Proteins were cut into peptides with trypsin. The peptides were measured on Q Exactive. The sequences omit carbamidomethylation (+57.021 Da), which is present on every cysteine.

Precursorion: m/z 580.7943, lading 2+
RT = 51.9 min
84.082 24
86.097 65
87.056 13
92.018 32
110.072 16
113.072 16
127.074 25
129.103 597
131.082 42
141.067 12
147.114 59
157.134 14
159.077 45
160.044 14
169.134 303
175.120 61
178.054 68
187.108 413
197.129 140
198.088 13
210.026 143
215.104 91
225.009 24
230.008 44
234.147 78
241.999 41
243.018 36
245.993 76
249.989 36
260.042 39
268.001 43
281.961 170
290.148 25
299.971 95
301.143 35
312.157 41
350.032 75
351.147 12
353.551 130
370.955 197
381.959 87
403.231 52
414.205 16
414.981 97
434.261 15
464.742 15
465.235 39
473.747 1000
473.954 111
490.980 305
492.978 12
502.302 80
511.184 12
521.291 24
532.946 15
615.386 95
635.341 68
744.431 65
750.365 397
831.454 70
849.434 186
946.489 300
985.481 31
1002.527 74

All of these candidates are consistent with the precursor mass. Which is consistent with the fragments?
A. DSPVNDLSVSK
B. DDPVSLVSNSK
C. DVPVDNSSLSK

C, sequence DVPVDNSSLSK. Matched ions (b and y): 2 for A, 2 for B and 11 for C.

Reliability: 0.99
Annotation:
147.114: y1
234.147: y2
434.261: y4
521.291: y5
635.341: y6
750.365: y7
849.434: y8
946.489: y9
473.747: y9++
215.104: b2
312.157: b3
129.103: y1-H2O
464.742: y9-H2O++
465.235: y9-NH3++
187.108: a2
169.134: internal VP-CO
197.129: internal VP
84.082: imm K-NH3
86.097: imm L/I
87.056: imm N